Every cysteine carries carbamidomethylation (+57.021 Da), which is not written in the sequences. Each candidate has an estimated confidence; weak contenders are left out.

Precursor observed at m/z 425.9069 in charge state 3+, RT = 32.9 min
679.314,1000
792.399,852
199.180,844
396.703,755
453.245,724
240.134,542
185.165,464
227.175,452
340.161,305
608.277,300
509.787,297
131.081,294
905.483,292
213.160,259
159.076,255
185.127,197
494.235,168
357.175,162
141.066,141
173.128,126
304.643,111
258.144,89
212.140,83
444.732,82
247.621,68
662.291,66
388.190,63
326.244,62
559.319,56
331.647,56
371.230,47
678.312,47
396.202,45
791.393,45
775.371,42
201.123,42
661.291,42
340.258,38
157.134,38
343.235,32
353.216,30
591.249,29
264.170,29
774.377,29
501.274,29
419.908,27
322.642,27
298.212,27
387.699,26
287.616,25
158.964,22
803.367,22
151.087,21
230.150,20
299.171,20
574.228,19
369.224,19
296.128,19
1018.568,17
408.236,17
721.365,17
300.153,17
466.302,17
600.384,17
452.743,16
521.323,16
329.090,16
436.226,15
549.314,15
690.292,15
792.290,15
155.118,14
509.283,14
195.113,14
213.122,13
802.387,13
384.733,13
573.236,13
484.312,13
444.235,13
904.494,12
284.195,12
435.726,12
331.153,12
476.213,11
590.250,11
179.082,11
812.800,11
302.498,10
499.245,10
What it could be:
1) GTVIIIANHGDR[+10.0083], confident, 99%
Formula: C48[13C]6H92N14[15N]4O17 | Share of listed intensity explained: 92% | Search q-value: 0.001 | Species: Homo sapiens
What each peak is:
185.127,y1
300.153,y2
357.175,y3
494.235,y4
247.621,y4^2+
608.277,y5
304.643,y5^2+
679.314,y6
340.161,y6^2+
792.399,y7
396.703,y7^2+
905.483,y8
453.245,y8^2+
1018.568,y9
509.787,y9^2+
559.319,y10^2+
159.076,b2
258.144,b3
371.230,b4
484.312,b5
591.249,y5-17
296.128,y5-17^2+
662.291,y6-17
331.153,y6-18^2+
331.647,y6-17^2+
775.371,y7-17
387.699,y7-18^2+
388.190,y7-17^2+
444.235,y8-18^2+
444.732,y8-17^2+
501.274,y9-17^2+
141.066,b2-18
240.134,b3-18
353.216,b4-18
466.302,b5-18
131.081,a2
230.150,a3
343.235,a4
173.128,TV-28 internal
185.165,VI-28 internal
199.180,II-28 internal
201.123,TV internal
213.160,VI internal
227.175,II internal
298.212,IIA internal
299.171,IAN internal
326.244,VII internal
340.258,III internal
436.226,IANH internal

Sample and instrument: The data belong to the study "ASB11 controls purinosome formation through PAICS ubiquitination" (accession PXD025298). Sample source (organism): Homo sapiens. The enzyme used for digestion was trypsin. Fragmentation mode: HCD.